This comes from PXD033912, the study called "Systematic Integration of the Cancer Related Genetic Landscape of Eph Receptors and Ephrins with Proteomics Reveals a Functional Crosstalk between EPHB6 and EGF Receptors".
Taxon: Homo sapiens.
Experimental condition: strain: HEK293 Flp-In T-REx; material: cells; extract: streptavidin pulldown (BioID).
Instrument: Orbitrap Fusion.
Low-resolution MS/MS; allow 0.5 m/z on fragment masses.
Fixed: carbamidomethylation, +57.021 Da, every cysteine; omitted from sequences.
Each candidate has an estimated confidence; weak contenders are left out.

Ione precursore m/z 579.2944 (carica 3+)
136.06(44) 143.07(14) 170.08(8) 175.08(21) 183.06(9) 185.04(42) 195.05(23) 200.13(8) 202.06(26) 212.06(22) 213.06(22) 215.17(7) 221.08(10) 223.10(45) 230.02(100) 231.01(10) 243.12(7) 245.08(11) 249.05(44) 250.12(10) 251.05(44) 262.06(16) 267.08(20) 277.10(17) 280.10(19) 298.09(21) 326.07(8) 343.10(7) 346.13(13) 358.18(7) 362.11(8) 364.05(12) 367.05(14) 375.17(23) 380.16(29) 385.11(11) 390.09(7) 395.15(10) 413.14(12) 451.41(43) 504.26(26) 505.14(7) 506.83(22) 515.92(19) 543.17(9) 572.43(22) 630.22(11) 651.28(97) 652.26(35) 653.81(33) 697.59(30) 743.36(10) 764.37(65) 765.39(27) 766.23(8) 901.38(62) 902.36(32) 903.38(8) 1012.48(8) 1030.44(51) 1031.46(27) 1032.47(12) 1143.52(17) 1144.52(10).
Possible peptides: {"NN(deam)LSYIEHIFEISR": "toss-up, 60%", "N(deam)NLSYIEHIFEISR": "long shot, 30%", "DNLSYIEHIFEISR": "long shot, 5%"}
Explained peaks for the leading candidate: imm(Y) (136.06); y1+ (175.08); a2+ (202.06); b2-NH3+ (213.06); b2+ (230.02); y2-NH3+ (245.08); y2+ (262.06); b3-NH3+ or y5++ (326.07); b3+ (343.10); y3-NH3+ (358.18); y3+ (375.17); b4-NH3+ (413.14); y7++ (451.41); y4+ (504.26); y4+ isotope (505.14); y8-H2O++ (506.83); y8++ (515.92); b9++ (543.17); y9++ (572.43); y5+ (651.28); y5+ isotope (652.26); y10++ (653.81); y11++ (697.59); y6+ (764.37); y6+ isotope (765.39); y7+ (901.38); y7+ isotope (902.36); y8-H2O+ (1012.48); y8+ (1030.44); y8+ isotope (1031.46); y9+ (1143.52); y9+ isotope (1144.52)